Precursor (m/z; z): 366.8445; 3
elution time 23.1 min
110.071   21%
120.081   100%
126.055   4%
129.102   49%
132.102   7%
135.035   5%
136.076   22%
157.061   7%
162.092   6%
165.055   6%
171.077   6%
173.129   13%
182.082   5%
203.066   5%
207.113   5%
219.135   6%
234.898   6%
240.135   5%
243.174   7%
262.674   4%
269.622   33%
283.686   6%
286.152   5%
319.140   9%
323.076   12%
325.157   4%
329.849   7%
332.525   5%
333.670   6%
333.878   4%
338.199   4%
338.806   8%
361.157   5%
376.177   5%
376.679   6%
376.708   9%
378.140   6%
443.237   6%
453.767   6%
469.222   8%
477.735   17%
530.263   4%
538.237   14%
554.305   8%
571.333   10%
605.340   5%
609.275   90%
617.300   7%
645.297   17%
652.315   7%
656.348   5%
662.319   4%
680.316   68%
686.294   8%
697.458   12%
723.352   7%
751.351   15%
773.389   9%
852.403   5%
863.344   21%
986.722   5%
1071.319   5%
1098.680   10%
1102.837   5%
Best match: REHDAAAESL, probability 99%
Modified residues: none; Elemental formula: C44H71N15O18; Calculated monoisotopic mass: 1097.5102 Da; Precursor error: +1.4 ppm; Matched intensity: 35%; Bond coverage: 7 of 9; Organism: Homo sapiens; Observed mass: 1097.512 Da
Assigned peaks:
- 132.102: y1
- 219.135: y2
- 286.152: b2
- 538.237: b4
- 269.622: b4++
- 609.275: b5
- 680.316: b6
- 751.351: b7
- 376.177: b7++
- 652.315: a6
- 723.352: a7
- 110.071: imm(H)

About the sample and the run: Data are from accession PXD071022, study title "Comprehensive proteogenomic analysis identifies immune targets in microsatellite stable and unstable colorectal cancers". Organism(s): Homo sapiens. Data were acquired on peptides that had not been treated with a protease. What were the spectra measured on? Orbitrap Ascend.